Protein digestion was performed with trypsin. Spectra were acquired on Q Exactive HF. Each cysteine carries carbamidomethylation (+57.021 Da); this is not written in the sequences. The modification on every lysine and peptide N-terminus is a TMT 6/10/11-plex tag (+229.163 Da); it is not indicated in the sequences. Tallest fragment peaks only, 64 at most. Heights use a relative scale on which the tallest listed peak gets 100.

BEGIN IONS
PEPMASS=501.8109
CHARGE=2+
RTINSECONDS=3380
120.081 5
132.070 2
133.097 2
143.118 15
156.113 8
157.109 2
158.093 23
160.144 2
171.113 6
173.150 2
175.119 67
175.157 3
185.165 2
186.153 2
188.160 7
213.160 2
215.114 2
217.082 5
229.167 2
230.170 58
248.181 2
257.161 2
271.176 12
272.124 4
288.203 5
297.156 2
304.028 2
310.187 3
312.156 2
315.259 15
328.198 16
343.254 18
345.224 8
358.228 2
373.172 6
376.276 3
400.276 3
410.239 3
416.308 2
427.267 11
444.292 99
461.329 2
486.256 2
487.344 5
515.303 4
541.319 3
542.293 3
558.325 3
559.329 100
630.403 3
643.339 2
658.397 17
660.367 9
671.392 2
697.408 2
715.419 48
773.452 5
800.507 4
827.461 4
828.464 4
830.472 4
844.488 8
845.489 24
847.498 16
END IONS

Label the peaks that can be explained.
y1 175.119
y2 288.203
y3 345.224
y4 444.292
y6 660.367
b1 343.254
b3 559.329
b4 658.397
b5 715.419
y1-H2O 157.109
y1-NH3 158.093
y2-NH3 271.176
y3-NH3 328.198
y4-NH3 427.267
y5-NH3 542.293
y6-NH3 643.339
b3-H2O 541.319
b5-H2O 697.408
a1 315.259
a2 416.308
a4 630.403
int(GI-CO) 143.118
int(GI) 171.113
int(TD) 217.082
int(DVG) 272.124
int(TDVG) 373.172
intact tag 230.170

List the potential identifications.
LTDVGIR
Estimated confidence: high
Not ruled out: none

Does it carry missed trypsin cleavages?
No missed sites.

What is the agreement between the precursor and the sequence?
Using the theoretical m/z of 501.8109, one obtains an error of 0.0 ppm.

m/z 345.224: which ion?
The ion at m/z 345.224 is y3, corresponding to the last 3 residues (GIR), charge 1+.

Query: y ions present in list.
y1, y2, y3, y4 and y6.